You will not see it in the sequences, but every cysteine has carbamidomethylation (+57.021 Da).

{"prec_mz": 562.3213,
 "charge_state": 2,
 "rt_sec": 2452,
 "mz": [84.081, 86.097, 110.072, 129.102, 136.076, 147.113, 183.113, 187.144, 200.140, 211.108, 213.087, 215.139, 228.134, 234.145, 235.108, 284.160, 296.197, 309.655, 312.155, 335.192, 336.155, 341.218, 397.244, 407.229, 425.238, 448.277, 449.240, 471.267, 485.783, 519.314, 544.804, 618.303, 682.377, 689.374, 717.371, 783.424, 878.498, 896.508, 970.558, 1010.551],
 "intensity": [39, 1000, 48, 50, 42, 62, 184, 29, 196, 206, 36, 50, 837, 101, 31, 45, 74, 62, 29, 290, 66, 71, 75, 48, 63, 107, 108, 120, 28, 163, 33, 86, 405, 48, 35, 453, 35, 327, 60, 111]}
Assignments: 147.11 y1+ | 234.15 y2+ | 335.19 y3+ | 448.28 y4+ | 519.31 y5+ | 682.38 y6+ | 783.42 y7+ | 896.51 y8+ | 1010.55 y9+ | 228.13 b2+ | 341.22 b3+ | 129.10 y1-H2O+ | 878.50 y8-H2O+ | 211.11 b2-NH3+ | 425.24 b4-NH3+ | 200.14 a2+ | 187.14 int LT-CO | 215.14 int LT | 235.11 int YA | 336.16 int TYA | 449.24 int LTYA | 84.08 Imm-K-NH3 | 86.10 Imm-L/I | 136.08 Imm-Y
Top hit: LNLTYAITSK [confident, 99%]
PTMs: none; Calculated monoisotopic mass: 1122.6285 Da; Error: -0.4 ppm; Intensity explained: 83%; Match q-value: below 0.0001; Measured neutral mass: 1122.628 Da; Order not fixed by the main ion series: none
Probable second peptide in the scan: RSAGVM(ox)VPDVATLVQK [z=3] - 471.27 b5+ | 618.30 b6+ | 717.37 b7+ | 970.56 y9+

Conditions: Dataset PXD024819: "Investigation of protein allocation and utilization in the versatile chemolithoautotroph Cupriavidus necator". This sample is of Cupriavidus necator H16 origin. The sample: strain: H16 (DSM 428); genome: GCA_000009285.2; material: whole cells; setting: chemostat steady state; medium: minimal medium, ammonium limitation (fructose carbon source); dilution rate: 0.20 per hour. Digestion was done with trypsin. Measured on Q Exactive HF (HCD).